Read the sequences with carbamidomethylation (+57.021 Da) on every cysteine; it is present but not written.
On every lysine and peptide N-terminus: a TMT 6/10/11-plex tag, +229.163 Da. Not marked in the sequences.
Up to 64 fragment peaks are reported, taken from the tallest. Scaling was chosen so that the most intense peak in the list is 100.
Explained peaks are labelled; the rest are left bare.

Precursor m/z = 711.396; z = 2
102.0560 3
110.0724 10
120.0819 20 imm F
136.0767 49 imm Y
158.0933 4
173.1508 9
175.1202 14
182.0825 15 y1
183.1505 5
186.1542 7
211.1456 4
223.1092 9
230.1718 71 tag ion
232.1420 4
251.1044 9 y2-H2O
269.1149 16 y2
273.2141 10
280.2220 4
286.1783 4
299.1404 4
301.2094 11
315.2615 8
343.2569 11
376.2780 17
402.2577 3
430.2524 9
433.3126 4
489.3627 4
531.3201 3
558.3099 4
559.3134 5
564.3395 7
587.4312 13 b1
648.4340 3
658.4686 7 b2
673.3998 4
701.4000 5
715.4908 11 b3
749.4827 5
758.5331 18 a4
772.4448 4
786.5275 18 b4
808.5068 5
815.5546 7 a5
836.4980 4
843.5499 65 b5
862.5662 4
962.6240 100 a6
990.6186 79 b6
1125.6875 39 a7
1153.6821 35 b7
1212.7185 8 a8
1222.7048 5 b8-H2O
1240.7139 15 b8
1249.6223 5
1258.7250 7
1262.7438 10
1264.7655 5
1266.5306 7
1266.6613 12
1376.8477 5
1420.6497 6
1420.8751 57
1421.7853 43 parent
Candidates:
  KAGAGFYSY: near certain
Mods: only the fixed ones
Formula: C62[13C]8H102N12[15N]2O17
Theoretical neutral mass: 1420.7756 Da
Explained intensity: 66%
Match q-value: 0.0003
From protein: 3-hydroxyacyl-CoA dehydrogenase (paaH2, Q0KCM8)
Location: 278-286
Measured neutral mass: 1420.777 Da
Residues whose order the peaks leave open: none

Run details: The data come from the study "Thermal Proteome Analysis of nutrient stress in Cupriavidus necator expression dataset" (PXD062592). The sample derives from Cupriavidus necator H16. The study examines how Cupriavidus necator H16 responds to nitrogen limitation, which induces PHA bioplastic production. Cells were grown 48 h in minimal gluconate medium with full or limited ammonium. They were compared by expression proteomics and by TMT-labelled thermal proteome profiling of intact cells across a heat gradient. The sample: strain: H16; material: cells. The peptides come from proteins digested with trypsin. Spectra were acquired on Q Exactive. The software merged each recognised isotope cluster into one peak at charge 1.